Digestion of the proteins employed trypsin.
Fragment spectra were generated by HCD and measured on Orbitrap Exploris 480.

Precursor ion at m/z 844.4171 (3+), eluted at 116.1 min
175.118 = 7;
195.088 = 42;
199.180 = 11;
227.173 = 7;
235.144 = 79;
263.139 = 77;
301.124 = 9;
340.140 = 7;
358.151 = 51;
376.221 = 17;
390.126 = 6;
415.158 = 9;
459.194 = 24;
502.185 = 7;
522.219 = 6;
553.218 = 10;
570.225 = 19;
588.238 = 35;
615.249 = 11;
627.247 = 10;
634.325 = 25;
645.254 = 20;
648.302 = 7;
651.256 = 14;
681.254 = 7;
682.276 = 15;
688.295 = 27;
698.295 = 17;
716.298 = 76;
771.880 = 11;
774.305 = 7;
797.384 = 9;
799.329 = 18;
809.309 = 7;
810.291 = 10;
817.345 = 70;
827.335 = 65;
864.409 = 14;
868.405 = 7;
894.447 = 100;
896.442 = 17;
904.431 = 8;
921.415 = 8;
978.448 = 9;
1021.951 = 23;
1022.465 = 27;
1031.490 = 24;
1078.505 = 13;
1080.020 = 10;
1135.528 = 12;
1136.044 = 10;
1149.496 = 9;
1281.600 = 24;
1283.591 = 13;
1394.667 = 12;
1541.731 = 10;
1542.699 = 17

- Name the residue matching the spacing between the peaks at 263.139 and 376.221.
  That is a gap of 113.082, so it matches leucine or isoleucine (L/I) (residue mass 113.084).

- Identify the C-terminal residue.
  Arginine (R)

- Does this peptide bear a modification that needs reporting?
  No, none.

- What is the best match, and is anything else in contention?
  YVLLSNDNAFLSYHPYPFSQR
P(correct): 99%
Other possibilities: nothing close

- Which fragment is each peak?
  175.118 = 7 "y1";
195.088 = 42 "?";
199.180 = 11 "?";
227.173 = 7 "?";
235.144 = 79 "a2";
263.139 = 77 "b2";
301.124 = 9 "?";
340.140 = 7 "?";
358.151 = 51 "?";
376.221 = 17 "b3";
390.126 = 6 "?";
415.158 = 9 "?";
459.194 = 24 "?";
502.185 = 7 "?";
522.219 = 6 "?";
553.218 = 10 "?";
570.225 = 19 "?";
588.238 = 35 "?";
615.249 = 11 "?";
627.247 = 10 "?";
634.325 = 25 "y5";
645.254 = 20 "?";
648.302 = 7 "?";
651.256 = 14 "?";
681.254 = 7 "?";
682.276 = 15 "?";
688.295 = 27 "?";
698.295 = 17 "?";
716.298 = 76 "?";
771.880 = 11 "?";
774.305 = 7 "?";
797.384 = 9 "y6";
799.329 = 18 "?";
809.309 = 7 "?";
810.291 = 10 "?";
817.345 = 70 "?";
827.335 = 65 "?";
864.409 = 14 "?";
868.405 = 7 "?";
894.447 = 100 "y7";
896.442 = 17 "?";
904.431 = 8 "?";
921.415 = 8 "y15^2+";
978.448 = 9 "y16^2+";
1021.951 = 23 "y17^2+";
1022.465 = 27 "?";
1031.490 = 24 "y8";
1078.505 = 13 "y18^2+";
1080.020 = 10 "?";
1135.528 = 12 "?";
1136.044 = 10 "?";
1149.496 = 9 "?";
1281.600 = 24 "y10";
1283.591 = 13 "?";
1394.667 = 12 "y11";
1541.731 = 10 "y12";
1542.699 = 17 "?"

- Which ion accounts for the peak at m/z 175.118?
  You are looking at y1 at m/z 175.118, which corresponds to the last residue (R), charge 1+.

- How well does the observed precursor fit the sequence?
  Error +0.5 ppm vs. calculated m/z 844.4166.

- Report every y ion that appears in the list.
  y1, y5, y6, y7, y8, y10, y11, y12, y15, y16, y17 and y18.